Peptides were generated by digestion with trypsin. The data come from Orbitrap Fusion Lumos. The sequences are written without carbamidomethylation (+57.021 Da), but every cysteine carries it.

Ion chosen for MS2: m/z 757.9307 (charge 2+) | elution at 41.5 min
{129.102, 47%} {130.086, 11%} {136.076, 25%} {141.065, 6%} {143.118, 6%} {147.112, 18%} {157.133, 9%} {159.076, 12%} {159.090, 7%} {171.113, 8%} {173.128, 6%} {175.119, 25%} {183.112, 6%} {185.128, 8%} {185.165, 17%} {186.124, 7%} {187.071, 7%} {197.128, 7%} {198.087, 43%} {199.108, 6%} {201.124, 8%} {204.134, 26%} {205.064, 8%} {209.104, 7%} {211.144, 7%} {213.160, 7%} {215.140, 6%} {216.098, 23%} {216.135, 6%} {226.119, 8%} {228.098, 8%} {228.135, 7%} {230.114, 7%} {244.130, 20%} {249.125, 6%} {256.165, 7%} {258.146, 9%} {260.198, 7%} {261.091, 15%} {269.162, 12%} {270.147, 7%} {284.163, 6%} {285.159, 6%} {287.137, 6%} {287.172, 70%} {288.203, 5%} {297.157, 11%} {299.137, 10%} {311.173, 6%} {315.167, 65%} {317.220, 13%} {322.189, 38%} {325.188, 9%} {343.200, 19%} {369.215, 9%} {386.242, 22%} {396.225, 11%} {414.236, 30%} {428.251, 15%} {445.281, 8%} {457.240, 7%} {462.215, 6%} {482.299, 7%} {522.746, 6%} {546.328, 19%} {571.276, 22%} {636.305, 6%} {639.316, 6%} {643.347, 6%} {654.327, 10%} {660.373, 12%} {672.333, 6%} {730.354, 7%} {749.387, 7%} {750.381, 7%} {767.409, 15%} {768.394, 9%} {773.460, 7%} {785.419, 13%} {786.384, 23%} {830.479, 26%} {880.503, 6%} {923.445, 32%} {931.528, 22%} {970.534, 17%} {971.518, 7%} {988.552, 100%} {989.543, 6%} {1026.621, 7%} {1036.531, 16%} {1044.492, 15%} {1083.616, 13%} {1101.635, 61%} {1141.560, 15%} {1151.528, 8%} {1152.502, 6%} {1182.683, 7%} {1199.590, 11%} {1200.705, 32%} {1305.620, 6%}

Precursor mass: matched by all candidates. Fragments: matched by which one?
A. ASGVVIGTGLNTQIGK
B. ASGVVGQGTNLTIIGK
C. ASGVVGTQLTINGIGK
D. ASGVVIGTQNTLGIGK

A, ASGVVIGTGLNTQIGK. How many b and y ions does each candidate match? 16 for A, 9 for B, 9 for C and 12 for D.

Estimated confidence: 99%
Annotation: {"988.55": "y10", "287.17": "a4", "315.17": "b4", "1101.64": "y11", "129.10": "y1-H2O", "198.09": "b3-H2O", "1200.71": "y12", "414.24": "b5", "830.48": "y8", "204.13": "y2", "216.10": "b3", "386.24": "a5", "931.53": "y9", "244.13": "internal SGV", "343.20": "internal TQI", "546.33": "y5", "147.11": "y1", "185.17": "internal VI-CO", "970.53": "y10-H2O", "428.25": "y4-NH3", "317.22": "y3", "1083.62": "y11-H2O", "660.37": "y6", "159.08": "b2", "297.16": "b4-H2O", "396.23": "b5-H2O", "130.09": "y1-NH3", "325.19": "internal TQI-H2O", "445.28": "y4", "226.12": "internal SGV-H2O", "171.11": "internal IG", "230.11": "internal TQ", "1182.68": "y12-H2O", "971.52": "y10-NH3", "213.16": "internal VI", "256.17": "internal GVV", "228.14": "internal LN", "457.24": "internal LNTQ", "773.46": "y7", "186.12": "y2-H2O", "141.07": "b2-H2O", "143.12": "internal IG-CO", "285.16": "internal GLN", "643.35": "y6-NH3"}
Looks chimeric with: ASSAYIHFTTDFR/2 at m/z 758.36, with y1 175.12, y2 322.19, y5 639.32, b7 730.35, y6 786.38, y7 923.45, y8 1036.53, y9 1199.59